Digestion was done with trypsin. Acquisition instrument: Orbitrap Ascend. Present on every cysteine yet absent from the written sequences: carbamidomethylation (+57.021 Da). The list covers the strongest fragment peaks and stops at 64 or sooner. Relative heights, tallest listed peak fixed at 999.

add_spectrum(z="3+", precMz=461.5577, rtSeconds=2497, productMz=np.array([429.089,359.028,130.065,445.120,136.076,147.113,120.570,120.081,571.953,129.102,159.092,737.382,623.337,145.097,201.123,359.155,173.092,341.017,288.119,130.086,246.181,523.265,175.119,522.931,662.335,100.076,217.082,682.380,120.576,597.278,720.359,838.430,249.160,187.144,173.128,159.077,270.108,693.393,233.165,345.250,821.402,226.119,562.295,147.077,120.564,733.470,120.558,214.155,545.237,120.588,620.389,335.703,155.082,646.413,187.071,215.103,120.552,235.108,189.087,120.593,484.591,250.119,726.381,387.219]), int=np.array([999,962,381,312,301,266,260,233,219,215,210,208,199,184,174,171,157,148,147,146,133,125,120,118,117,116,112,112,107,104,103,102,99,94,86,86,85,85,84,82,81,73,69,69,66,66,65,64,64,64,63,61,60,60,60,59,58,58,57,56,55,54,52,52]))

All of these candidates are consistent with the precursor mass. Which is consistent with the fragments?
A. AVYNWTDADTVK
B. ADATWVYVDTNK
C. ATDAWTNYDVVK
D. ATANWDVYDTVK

Option C, ATDAWTNYDVVK. b and y ions matched to peaks: 2 for A, 5 for B, 11 for C and 3 for D.

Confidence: 0.99
Peaks accounted for:
m/z 136.076: immonium Y
m/z 147.113: y1
m/z 129.102: y1-H2O
m/z 159.092: immonium W
m/z 737.382: y6
m/z 623.337: y5
m/z 145.097: a2
m/z 359.155: b4
m/z 173.092: b2
m/z 288.119: b3
m/z 130.086: y1-NH3
m/z 246.181: y2
m/z 597.278: y10-NH3++
m/z 720.359: y6-NH3
m/z 838.430: y7
m/z 173.128: y3++
m/z 270.108: b3-H2O
m/z 345.250: y3
m/z 821.402: y7-NH3
m/z 545.237: b5
m/z 155.082: b2-H2O